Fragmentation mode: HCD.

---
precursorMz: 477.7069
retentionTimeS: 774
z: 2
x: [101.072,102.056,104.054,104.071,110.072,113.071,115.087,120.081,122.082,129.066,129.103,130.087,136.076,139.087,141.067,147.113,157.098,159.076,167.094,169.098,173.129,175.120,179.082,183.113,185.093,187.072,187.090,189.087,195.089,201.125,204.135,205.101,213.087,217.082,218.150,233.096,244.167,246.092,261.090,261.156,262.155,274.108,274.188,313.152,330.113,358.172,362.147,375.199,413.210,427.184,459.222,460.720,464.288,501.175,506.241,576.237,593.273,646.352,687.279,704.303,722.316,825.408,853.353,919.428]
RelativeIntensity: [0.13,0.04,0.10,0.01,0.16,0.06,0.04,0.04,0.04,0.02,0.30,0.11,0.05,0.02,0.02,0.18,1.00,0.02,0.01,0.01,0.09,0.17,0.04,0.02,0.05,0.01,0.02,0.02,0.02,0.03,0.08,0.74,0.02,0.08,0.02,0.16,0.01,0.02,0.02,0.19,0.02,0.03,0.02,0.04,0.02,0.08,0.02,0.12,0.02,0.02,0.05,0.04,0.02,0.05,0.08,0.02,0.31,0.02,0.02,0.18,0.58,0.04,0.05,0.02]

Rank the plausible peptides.
TMESMNGGK (prob. 0.99)

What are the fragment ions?
205.10 (a2), 722.32 (y7), 593.27 (y6), 129.10 (y1-H2O), 261.16 (y3), 704.30 (y7-H2O), 147.11 (y1), 233.10 (b2), 375.20 (y4), 130.09 (y1-NH3), 104.05 (imm M), 204.14 (y2), 358.17 (y4-NH3), 506.24 (y5), 217.08 (int ES), 853.35 (y8), 102.06 (imm E), 189.09 (int ES-CO), 261.09 (int ME), 246.09 (int MN), 427.18 (y8^2)

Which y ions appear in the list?
y1, y2, y3, y4, y5, y6, y7 and y8.